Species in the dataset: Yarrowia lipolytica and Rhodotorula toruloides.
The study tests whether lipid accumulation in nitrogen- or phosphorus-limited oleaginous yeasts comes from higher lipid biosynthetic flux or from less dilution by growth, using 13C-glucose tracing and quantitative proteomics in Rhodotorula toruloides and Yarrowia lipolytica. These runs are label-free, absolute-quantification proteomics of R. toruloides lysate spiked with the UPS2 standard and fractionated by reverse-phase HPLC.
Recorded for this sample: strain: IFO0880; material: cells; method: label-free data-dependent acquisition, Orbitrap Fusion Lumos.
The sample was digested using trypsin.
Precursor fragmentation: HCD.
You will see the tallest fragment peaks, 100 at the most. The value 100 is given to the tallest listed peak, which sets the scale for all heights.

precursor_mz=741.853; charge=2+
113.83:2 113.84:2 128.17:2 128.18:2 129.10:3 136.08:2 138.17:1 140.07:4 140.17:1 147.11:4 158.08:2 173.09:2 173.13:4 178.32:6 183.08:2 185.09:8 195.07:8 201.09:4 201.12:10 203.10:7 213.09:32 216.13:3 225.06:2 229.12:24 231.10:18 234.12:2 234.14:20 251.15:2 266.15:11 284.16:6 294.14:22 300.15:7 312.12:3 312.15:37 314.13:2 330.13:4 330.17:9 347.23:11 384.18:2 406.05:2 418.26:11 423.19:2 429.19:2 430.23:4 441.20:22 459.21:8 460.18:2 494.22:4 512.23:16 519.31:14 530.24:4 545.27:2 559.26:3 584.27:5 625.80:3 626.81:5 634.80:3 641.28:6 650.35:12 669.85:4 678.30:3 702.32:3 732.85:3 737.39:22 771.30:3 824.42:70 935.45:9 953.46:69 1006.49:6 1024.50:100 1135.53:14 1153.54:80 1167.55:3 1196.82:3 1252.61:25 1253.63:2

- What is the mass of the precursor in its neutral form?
  Subtract 1.00728 from the m/z and multiply the result by 2: 1481.691 Da.

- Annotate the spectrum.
  y1 +K at 147.11, y2 +S at 234.14, y3 +L at 347.23, y4 +A at 418.26, y5 +T at 519.31, y6 +M at 650.35, y7 +S at 737.39, y8 +S at 824.42, y9 +E at 953.46, y10 +A at 1024.50, y11 +Q[Deamidated] at 1153.54, y12 +V at 1252.61, y12(2+) at 626.81, b2 +ET at 231.10, b3 +V at 330.17, b4 +Q[Deamidated] at 459.21, b5 +A at 530.24, y1-H2O at 129.10, y2-H2O at 216.13, y9-H2O at 935.45, y10-H2O at 1006.49, y11-H2O at 1135.53, b2-H2O at 213.09, b3-H2O at 312.15, b4-H2O at 441.20, b5-H2O at 512.23, b6-H2O at 641.28, a2 at 203.10, precursor-H2O(2+) at 732.85, TA internal at 173.09, TV-CO internal at 173.13, Q[Deamidated]A internal at 201.09, TV internal at 201.12, VQ[Deamidated] internal at 229.12, VQ[Deamidated]A internal at 300.15, Q[Deamidated]AE-H2O internal at 312.12, Q[Deamidated]AE internal at 330.13

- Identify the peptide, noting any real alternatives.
  ETVQ[Deamidated]AESSMTALSK
Estimated confidence: 0.99

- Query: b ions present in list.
  b2, b3, b4 and b5.

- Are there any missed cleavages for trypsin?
  No missed sites.

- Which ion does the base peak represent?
  For m/z 1024.50, the assignment is y10: the last 10 residues (AESSMTALSK), charge 1+.